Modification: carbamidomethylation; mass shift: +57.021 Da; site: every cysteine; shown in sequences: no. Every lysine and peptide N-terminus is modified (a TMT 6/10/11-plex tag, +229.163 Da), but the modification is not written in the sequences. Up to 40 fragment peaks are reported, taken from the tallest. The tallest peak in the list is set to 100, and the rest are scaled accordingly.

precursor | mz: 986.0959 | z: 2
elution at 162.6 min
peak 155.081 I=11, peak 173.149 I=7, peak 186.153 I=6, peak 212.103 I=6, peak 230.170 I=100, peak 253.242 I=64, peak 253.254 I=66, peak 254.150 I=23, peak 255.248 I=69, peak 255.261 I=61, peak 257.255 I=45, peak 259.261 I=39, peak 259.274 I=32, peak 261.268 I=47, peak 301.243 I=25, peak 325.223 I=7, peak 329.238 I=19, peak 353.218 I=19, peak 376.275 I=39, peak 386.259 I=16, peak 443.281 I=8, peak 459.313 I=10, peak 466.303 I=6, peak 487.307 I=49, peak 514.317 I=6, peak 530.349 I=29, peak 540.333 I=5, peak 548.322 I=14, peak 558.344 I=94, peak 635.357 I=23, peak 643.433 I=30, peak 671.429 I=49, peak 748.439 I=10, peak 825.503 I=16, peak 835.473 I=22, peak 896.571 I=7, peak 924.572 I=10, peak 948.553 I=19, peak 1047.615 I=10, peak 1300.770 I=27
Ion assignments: 230.17 is intact tag | 558.34 is b4 | 671.43 is b5 | 487.31 is b3 | 376.28 is y1 | 643.43 is a5 | 530.35 is a4 | 1300.77 is y11 | 301.24 is a1 | 635.36 is y4 | 254.15 is int. PGV | 835.47 is y6 | 329.24 is b1 | 353.22 is int. PGVV | 948.55 is y7 | 825.50 is b7 | 386.26 is b2 | 548.32 is y3 | 459.31 is a3 | 924.57 is b8 | 748.44 is y5 | 1047.62 is y8 | 896.57 is a8 | 466.30 is int. PGVVL | 540.33 is b4-H2O
Possible sequences:
* VGTALPGVVLSLSGDK, 99%
Intensity explained: 59% | Cleavages seen: 13 of 15 | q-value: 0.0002 | Neutral mass: 1970.177 Da

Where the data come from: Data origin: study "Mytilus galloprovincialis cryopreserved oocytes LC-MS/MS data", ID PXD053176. Organism: Mytilus galloprovincialis. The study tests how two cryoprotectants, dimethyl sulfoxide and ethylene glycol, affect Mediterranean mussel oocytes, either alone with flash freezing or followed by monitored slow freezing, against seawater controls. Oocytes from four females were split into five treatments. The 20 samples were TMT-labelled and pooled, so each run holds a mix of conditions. Recorded for this sample: material: oocytes; multiplexed conditions: seawater control, DMSO 1.5 M, ethylene glycol 1.5 M, each cryoprotectant with flash freezing or monitored slow freezing; fraction: 7. The proteins had been digested by trypsin. Analysis was carried out on LTQ Orbitrap Elite.